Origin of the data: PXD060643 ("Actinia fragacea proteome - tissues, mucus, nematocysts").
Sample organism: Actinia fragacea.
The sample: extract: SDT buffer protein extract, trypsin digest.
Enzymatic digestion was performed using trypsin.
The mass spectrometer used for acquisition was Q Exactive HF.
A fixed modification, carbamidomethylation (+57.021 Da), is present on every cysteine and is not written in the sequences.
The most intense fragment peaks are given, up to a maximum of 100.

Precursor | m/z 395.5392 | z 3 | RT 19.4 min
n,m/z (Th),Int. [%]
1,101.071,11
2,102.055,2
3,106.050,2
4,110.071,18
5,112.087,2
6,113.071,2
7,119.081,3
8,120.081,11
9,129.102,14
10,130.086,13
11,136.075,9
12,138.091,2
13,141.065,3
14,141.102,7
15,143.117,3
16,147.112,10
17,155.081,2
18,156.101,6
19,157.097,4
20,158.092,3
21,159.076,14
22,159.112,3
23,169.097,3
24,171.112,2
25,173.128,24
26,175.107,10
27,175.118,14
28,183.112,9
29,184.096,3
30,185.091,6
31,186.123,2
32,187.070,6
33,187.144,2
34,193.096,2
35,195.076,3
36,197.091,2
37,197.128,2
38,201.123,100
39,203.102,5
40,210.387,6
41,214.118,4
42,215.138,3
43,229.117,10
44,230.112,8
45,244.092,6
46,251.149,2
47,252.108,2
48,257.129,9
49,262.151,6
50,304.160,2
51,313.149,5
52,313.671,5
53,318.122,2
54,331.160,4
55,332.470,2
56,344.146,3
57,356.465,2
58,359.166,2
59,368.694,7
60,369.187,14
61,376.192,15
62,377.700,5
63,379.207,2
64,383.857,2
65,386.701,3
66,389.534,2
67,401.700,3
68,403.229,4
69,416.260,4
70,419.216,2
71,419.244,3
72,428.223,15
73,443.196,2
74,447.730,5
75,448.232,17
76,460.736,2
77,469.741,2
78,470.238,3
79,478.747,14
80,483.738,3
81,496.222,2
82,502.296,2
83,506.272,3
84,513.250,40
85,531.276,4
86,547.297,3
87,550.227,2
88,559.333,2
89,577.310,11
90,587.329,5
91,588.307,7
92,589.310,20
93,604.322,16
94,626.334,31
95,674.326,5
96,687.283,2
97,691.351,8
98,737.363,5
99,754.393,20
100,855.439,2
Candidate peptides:
1) DLTTQLHNSR - very high, 99%
Modified residues: none; Calculated mass: 1183.5945 Da; Bonds covered: 8 of 9; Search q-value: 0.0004; Protein: Major antigen-like (LOC116302485, A0A6P8ILG1); Residues: 2348-2357; Precursor neutral mass: 1183.596 Da; Termini: one end was not made by the enzyme
Fragment annotation: 175.118: y1 +R, 262.151: y2 +S, 376.192: y3 +N, 513.250: y4 +H, 257.129: y4(2+), 626.334: y5 +L, 313.671: y5(2+), 754.393: y6 +Q, 377.700: y6(2+), 855.439: y7 +T, 428.223: y7(2+), 478.747: y8(2+) +T, 229.117: b2 +DL, 158.092: y1-17, 359.166: y3-17, 496.222: y4-17, 737.363: y6-17, 368.694: y6-18(2+), 369.187: y6-17(2+), 419.216: y7-18(2+), 469.741: y8-18(2+), 470.238: y8-17(2+), 201.123: a2, 389.534: precursor-18(3+), 175.107: int(TT-28), 185.091: int(TT-18), 187.144: int(LT-28), 197.128: int(LT-18), 203.102: int(TT), 215.138: int(LT), 230.112: int(TQ), 251.149: int(LH), 252.108: int(HN), 313.149: int(TTQ-18), 331.160: int(TTQ), 379.207: int(QLH), 101.071: immonium Q, 110.071: immonium H, 112.087: immonium R-17